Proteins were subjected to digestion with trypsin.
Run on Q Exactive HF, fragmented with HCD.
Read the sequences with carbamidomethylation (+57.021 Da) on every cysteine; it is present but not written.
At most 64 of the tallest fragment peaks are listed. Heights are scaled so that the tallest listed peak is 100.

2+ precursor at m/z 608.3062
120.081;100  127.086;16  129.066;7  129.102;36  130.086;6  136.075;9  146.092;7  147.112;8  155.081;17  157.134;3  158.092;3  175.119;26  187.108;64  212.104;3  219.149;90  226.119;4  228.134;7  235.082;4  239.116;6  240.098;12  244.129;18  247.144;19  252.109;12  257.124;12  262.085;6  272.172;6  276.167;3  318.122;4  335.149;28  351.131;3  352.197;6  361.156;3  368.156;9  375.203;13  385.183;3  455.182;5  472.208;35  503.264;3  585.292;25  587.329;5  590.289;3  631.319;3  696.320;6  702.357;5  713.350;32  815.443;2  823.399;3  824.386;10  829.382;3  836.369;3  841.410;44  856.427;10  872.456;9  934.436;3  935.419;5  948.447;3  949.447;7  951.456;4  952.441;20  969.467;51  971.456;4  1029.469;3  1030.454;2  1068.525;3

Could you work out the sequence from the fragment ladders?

With m/z 608.3062 and charge 2+, the precursor has a neutral mass of 1214.598 Da.

y series, C-terminal residue first, counted from water plus a proton (19.018):
y1 175.119: +156.101 = R
y2 335.149: +160.030 = C(+57.02)
y3 472.208: +137.059 = H
y4 585.292: +113.084 = L/I
y5 713.350: +128.058 = Q
y6 841.410: +128.060 = Q
y7 969.467: +128.057 = Q
Gap between the last y ion and the whole peptide (MH+): 246.14 = possibly F + V (order not shown)

We read the b series from the N-terminus, starting from a proton (1.007):
b2 247.144: +246.137 = possibly F + V (order not shown)
b3 375.203: +128.059 = Q
b4 503.264: +128.061 = Q
b5 631.319: +128.055 = Q

So far the sequence reads {246.137}QQQLHCR, with masses in place of the unread parts. Leu and Ile weigh the same, so both are written L.

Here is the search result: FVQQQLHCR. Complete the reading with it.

246.137: FV, 246.137 by calculation
Its calculated mass is 1214.598 Da, and the precursor gives 1214.598.

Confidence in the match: confident
Identified fragments: 120.081 immonium F | 158.092 y1-NH3 | 175.119 y1 | 219.149 a2 | 228.134 internal VQ | 247.144 b2 | 257.124 internal QQ | 318.122 y2-NH3 | 335.149 y2 | 375.203 b3 | 385.183 internal QQQ | 455.182 y3-NH3 | 472.208 y3 | 503.264 b4 | 585.292 y4 | 631.319 b5 | 696.320 y5-NH3 | 713.350 y5 | 824.386 y6-NH3 | 841.410 y6 | 952.441 y7-NH3 | 969.467 y7